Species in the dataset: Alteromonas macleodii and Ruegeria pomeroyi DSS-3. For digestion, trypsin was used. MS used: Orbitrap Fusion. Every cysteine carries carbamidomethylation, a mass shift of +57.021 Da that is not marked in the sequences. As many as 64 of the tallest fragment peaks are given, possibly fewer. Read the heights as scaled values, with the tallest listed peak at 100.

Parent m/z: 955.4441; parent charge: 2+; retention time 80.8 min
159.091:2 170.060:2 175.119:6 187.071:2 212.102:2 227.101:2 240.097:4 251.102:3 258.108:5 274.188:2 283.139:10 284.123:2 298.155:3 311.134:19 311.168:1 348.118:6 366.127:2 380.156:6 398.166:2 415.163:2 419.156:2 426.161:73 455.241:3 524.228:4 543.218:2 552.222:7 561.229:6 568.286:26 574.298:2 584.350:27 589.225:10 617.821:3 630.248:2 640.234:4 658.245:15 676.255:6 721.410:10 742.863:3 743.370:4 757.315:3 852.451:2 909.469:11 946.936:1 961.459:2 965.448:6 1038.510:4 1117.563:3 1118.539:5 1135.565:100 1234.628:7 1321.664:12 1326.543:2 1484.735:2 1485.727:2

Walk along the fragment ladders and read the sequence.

Taking the precursor at m/z 955.4441 with its charge of 2+, we get a neutral mass of 1908.874 Da.

y ladder, starting at 19.018 for water plus a proton, read from the C-terminus:
y1 175.119: +156.101 = R
y2 274.188: +99.069 = V
y? 584.350: +310.162 = a gap, left open
y? 721.410: +137.060 = H
y? 852.451: +131.041 = M
y? 909.469: +57.018 = G
y? 1038.510: +129.041 = E
y? 1135.565: +97.055 = P
y? 1234.628: +99.063 = V
y? 1321.664: +87.036 = S
y? 1484.735: +163.071 = Y
Interval from the last y ion to the full peptide (MH+): 425.15 = a gap, left open

The b series goes from the N-terminus, and its starting value is a proton (1.007):
b? 240.097: +239.090 = a gap, left open
b? 311.134: +71.037 = A
b? 426.161: +115.027 = D
b? 589.225: +163.064 = Y
b? 676.255: +87.030 = S
b? 1326.543: +650.288 = a gap, left open

Reading, N- to C-terminus: <239.090>ADYSVPEGMH<310.162>VR (unresolved stretches are given as masses).

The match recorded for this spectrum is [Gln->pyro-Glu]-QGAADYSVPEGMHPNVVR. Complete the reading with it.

239.090: [Gln->pyro-Glu]-QGA, 239.091 by calculation
310.162: PNV, 310.164 by calculation
Its calculated mass is 1908.879 Da, and the precursor gives 1908.874.

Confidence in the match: 99%
Interpreted peaks:
  175.12 y1
  187.07 internal AD
  212.10 a3
  227.10 internal PE
  240.10 b3
  251.10 internal YS
  258.11 internal AAD
  274.19 y2
  283.14 a4
  284.12 internal PEG
  311.13 b4
  311.17 internal PNV
  348.12 internal DYS-H2O
  366.13 internal DYS
  398.17 a5
  415.16 internal PEGM
  426.16 b5
  552.22 internal PEGMH
  561.23 a6
  568.29 y10^2
  584.35 y5
  589.23 b6
  617.82 y11^2
  658.25 b7-H2O
  676.26 b7
  721.41 y6
  742.86 y13^2
  743.37 y13^2 13C
  757.32 b8-H2O
  852.45 y7
  909.47 y8
  946.94 p-NH3^2
  1038.51 y9
  1117.56 y10-H2O
  1118.54 y10-NH3
  1135.57 y10
  1234.63 y11
  1321.66 y12
  1326.54 b13
  1484.74 y13
  1485.73 y13 13C